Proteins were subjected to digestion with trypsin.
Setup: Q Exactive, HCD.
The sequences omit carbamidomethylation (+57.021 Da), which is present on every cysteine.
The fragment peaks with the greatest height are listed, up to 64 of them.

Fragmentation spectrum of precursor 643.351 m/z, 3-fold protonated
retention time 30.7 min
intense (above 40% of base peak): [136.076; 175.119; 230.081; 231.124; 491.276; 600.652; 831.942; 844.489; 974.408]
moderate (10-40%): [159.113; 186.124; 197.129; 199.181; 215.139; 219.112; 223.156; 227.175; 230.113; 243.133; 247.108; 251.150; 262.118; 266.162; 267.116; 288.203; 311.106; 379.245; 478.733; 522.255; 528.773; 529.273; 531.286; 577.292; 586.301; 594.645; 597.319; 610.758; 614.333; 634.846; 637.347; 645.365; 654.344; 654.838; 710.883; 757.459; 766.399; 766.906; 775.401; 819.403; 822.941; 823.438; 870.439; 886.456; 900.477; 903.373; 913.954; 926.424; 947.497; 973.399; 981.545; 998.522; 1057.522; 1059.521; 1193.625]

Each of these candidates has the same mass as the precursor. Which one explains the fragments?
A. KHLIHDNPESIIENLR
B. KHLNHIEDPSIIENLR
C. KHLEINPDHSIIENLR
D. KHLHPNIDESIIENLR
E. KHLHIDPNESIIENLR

C

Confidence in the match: 0.99
Fragment matches:
* 175.119 = y1
* 266.162 = b2
* 288.203 = y2
* 379.245 = b3
* 491.276 = y8++
* 531.286 = y4
* 577.292 = b10-H2O++
* 586.301 = b10++
* 597.319 = y10++
* 600.652 = y15+++
* 637.347 = precursor-H2O+++
* 654.344 = y11++
* 710.883 = y12++
* 757.459 = y6
* 766.399 = y13-H2O++
* 766.906 = y13-H2O++ 13C
* 775.401 = y13++
* 822.941 = y14-H2O++
* 823.438 = y14-NH3++
* 831.942 = y14++
* 844.489 = y7
* 900.477 = y15++
* 947.497 = b8
* 981.545 = y8
* 1193.625 = y10